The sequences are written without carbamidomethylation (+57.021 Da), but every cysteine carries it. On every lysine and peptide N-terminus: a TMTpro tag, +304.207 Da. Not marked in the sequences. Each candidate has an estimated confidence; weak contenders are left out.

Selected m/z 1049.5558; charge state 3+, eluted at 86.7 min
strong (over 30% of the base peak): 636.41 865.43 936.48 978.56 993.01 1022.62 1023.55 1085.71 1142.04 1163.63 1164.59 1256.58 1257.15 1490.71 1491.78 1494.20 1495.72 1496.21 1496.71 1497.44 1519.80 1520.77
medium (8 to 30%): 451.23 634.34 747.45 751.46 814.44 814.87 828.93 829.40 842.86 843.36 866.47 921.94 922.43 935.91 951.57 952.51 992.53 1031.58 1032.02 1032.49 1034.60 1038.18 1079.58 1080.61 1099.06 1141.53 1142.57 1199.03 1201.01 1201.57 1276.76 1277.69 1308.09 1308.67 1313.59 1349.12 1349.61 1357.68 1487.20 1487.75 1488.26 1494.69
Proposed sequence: EVTIGFAGPQADHGWLNAINDNAK
Reliability: 99%
Modifications: only the fixed ones; Monoisotopic mass: 3145.6442 Da; Share of listed intensity explained: 58%; Backbone bonds with an ion: 18 of 23; Source protein: Ribose ABC transporter, periplasmic ribose-binding protein RbsB (KY5_6928, A0A291QKB2); Protein positions: 51-74; Observed mass: 3145.646 Da; Residues whose order the peaks leave open: E1-V2, G5-F6, P9-Q10, A11-D12, N17-A18
Explained peaks: 1142.04 [b19++] | 1256.58 [b21++] | 865.43 [y5] | 1163.63 [y8] | 993.01 [b16++] | 1022.62 [b7] | 636.41 [y3] | 978.56 [y6] | 1519.80 [y11] | 1491.78 [b12 isotope] | 1164.59 [y8 isotope] | 1257.15 [y21++] | 1520.77 [y11 isotope] | 1490.71 [b12] | 1023.55 [b7 isotope] | 1276.76 [y9] | 935.91 [b15++] | 747.45 [b4] | 951.57 [b6] | 829.40 [y12++] | 866.47 [y5 isotope] | 1201.01 [y20++] | 1277.69 [y9 isotope] | 922.43 [y14++] | 1199.03 [b20++] | 814.44 [b13++] | 751.46 [y4] | 1031.58 [y7-H2O] | 1357.68 [y23++ or b11-H2O] | 634.34 [b3] | 842.86 [b14++] | 1313.59 [b22++] | 1079.58 [b8] | 451.23 [y1] | 1308.09 [y22++] | 1034.60 [y16++] | 952.51 [b6 isotope] | 1080.61 [b8 isotope]

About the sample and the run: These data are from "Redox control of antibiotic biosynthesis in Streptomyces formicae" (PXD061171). The sample under study is from Streptomyces formicae. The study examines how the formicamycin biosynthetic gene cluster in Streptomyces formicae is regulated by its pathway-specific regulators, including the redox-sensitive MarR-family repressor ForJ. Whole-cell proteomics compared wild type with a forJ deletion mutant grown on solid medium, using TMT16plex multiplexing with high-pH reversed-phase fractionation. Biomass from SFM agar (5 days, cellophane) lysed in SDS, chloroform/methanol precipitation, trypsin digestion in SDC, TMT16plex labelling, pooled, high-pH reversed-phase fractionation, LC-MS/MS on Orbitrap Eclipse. The sample: material: whole-cell biomass; medium: SFM agar; time: 5 days growth. Proteolytic enzyme: trypsin. Instrument used: Orbitrap Eclipse. Fragmentation used: CID. Fragment tolerance: 0.5 m/z.